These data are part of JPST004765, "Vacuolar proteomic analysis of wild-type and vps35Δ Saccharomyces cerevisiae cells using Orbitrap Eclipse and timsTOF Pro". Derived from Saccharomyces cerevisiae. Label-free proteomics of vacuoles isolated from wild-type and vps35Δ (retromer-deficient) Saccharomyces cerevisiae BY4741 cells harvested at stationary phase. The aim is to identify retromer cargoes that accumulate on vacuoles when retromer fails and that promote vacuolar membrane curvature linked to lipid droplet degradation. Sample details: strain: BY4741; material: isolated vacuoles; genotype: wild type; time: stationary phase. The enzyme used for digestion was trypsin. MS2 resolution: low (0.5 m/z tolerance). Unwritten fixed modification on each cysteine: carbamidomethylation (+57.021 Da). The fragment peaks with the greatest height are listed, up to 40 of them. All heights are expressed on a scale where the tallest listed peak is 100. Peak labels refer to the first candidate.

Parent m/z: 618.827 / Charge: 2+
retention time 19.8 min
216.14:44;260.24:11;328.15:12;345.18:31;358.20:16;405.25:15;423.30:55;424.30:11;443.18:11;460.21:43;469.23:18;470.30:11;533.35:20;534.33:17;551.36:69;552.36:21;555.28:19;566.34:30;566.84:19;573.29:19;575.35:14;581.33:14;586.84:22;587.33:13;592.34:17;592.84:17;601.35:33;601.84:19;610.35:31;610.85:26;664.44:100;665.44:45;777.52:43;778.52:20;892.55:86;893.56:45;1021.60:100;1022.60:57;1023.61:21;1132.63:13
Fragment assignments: 216.14 [b2]; 260.24 [y2]; 328.15 [b3-17]; 345.18 [b3]; 405.25 [y3-18]; 423.30 [y3]; 424.30 [y3 13C]; 443.18 [b4-17]; 460.21 [b4]; 533.35 [y4-18]; 551.36 [y4]; 552.36 [y4 13C]; 555.28 [b5-18]; 573.29 [b5]; 575.35 [y9^2+]; 664.44 [y5]; 665.44 [y5 13C]; 777.52 [y6]; 778.52 [y6 13C]; 892.55 [y7]; 893.56 [y7 13C]; 1021.60 [y8]; 1022.60 [y8 13C]; 1132.63 [y9-17]
Peptide: SQEDLLQYLK 99%
Formula: C55H89N13O19; Calculated mass: 1235.6398 Da; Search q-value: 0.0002; Species: Saccharomyces cerevisiae; Specificity: one end was not made by the enzyme; Residues whose order the peaks leave open: L9-K10